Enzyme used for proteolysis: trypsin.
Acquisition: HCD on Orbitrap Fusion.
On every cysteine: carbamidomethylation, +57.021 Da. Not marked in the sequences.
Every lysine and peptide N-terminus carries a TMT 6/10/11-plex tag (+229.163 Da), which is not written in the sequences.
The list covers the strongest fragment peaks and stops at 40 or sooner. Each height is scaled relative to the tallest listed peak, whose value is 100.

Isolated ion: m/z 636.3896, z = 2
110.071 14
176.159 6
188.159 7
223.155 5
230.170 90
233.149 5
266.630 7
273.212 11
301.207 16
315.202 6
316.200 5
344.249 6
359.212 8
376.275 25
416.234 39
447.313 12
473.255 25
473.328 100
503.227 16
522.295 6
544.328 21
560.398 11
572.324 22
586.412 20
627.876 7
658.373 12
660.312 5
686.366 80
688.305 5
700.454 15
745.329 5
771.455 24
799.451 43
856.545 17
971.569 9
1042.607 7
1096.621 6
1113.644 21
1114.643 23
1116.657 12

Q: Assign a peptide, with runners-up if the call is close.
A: ADGVNLPK - secure, 99%

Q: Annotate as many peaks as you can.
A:
- 230.17: cleaved tag
- 273.21: a1
- 301.21: b1
- 376.28: y1
- 416.23: b2
- 473.26: b3
- 473.33: y2
- 544.33: a4
- 572.32: b4
- 586.41: y3
- 627.88: precursor-NH3^2
- 658.37: a5
- 686.37: b5
- 700.45: y4
- 771.46: a6
- 799.45: b6
- 856.55: y6
- 971.57: y7

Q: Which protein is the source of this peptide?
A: Ergic53, isoform A (ergic53, Q9V3A8), residues 223 to 230.

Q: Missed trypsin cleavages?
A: Zero missed sites.

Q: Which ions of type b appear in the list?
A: b1, b2, b3, b4, b5 and b6.